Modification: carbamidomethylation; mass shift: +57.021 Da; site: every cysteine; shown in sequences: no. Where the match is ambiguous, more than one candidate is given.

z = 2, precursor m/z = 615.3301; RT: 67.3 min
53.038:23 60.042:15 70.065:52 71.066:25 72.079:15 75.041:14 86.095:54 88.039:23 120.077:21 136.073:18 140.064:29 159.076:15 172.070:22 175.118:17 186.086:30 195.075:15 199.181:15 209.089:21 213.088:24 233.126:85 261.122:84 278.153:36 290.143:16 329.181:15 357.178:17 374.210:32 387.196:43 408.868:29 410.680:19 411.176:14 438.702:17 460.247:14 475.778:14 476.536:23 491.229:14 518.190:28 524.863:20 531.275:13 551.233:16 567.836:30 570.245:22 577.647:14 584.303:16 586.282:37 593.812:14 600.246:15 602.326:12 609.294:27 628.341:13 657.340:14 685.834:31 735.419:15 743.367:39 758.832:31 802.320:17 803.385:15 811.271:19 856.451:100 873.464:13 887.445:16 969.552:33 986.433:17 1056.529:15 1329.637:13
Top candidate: PYILDLQPDR
Certainty: 0.99
Mods: none
Elemental formula: C56H88N14O17
Calculated mass: 1228.6452 Da
Precursor error: +0.4 ppm
Cleavages seen: 7 of 9
Protein match: Poly(3-hydroxyalkanoate) polymerase subunit PhaC (phaC, I3R9Z4)
Residues: 81-90
Residues the ladder does not order: P1-Y2, L6-Q7
Assigned peaks: 175.118 is y(1), 290.143 is y(2), 387.196 is y(3), 628.341 is y(5), 743.367 is y(6), 856.451 is y(7), 969.552 is y(8), 261.122 is b(2), 374.210 is b(3), 602.326 is b(5), 584.303 is b(5)-H2O, 233.126 is a(2), 357.178 is int. DLQ, 70.065 is immonium P, 86.095 is immonium L/I, 88.039 is immonium D, 136.073 is immonium Y

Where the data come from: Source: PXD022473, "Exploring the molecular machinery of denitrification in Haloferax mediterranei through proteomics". Species: Haloferax mediterranei ATCC 33500. Sample details: strain: R-4 (ATCC 33500); material: membrane fraction (detergent micelles); genotype: wild type; treatment: anaerobic with 50 mM nitrate (denitrifying); time: 6 days anaerobic incubation; medium: 20% salt water with 0.5% yeast extract; extract: Triton X-100 solubilised membrane proteins; method: reversed-phase peptide LC, positive ESI QTOF, Auto MS/MS. Protease used: trypsin. Fragmentation: CID.